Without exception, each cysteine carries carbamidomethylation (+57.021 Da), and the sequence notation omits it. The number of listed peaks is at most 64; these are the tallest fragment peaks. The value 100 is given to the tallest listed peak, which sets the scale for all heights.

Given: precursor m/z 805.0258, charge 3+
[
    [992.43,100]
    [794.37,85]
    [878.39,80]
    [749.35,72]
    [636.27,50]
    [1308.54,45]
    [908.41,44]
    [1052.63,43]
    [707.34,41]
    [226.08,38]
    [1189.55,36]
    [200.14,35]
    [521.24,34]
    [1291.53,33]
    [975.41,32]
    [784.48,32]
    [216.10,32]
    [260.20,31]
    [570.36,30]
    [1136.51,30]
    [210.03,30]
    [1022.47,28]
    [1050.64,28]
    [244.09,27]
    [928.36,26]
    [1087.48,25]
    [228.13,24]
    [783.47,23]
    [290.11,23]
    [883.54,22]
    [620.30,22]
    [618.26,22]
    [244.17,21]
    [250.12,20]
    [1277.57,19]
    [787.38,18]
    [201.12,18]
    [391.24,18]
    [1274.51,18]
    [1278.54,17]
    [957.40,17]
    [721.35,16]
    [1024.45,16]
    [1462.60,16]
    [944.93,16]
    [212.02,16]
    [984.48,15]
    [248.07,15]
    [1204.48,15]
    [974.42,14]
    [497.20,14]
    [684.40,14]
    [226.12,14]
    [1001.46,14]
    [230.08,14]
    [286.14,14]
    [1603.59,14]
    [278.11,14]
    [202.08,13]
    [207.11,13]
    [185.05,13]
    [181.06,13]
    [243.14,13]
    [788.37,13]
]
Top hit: KNYDDIENLGDNNNSSNDMLK
Confidence: 99%
Competing matches: none found
Monoisotopic mass: 2412.0499 Da
Order taken from the database: K1-N2, Y3-D4, G10-D11, N17-D18, L20-K21
Explained peaks:
992.43	b8
794.37	y7
878.39	b7
749.35	b6
636.27	b5
1308.54	y12
908.41	y8
707.34	y6
226.08	int(EN-H2O)
200.14	int(NL-CO)
521.24	b4
1291.53	y12-NH3
975.41	b8-NH3
216.10	int(EN-CO)
260.20	y2
1136.51	y10
1022.47	y9
244.09	int(EN)
228.13	int(NL)
620.30	y5
618.26	b5-H2O
250.12	int(NY-CO)
1277.57	b11
391.24	y3
721.35	a6
974.42	b8-H2O
226.12	b2-NH3
230.08	int(DN)
286.14	int(LGD)
278.11	int(NY)
202.08	int(NS)
243.14	b2

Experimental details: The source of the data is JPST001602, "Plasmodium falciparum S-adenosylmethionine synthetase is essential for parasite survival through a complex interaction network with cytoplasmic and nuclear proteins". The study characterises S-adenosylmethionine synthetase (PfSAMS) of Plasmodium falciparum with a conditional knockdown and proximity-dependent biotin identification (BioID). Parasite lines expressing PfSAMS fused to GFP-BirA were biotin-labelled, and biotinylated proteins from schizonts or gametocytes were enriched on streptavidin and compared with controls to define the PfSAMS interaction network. Recorded for this sample: organism: Plasmodium falciparum; strain: NF54; extract: streptavidin pull-down of biotinylated proteins; method: nanoLC-MS/MS Orbitrap Exploris 480 DDA positive mode. The proteins underwent trypsin digestion. The method of fragmentation was HCD.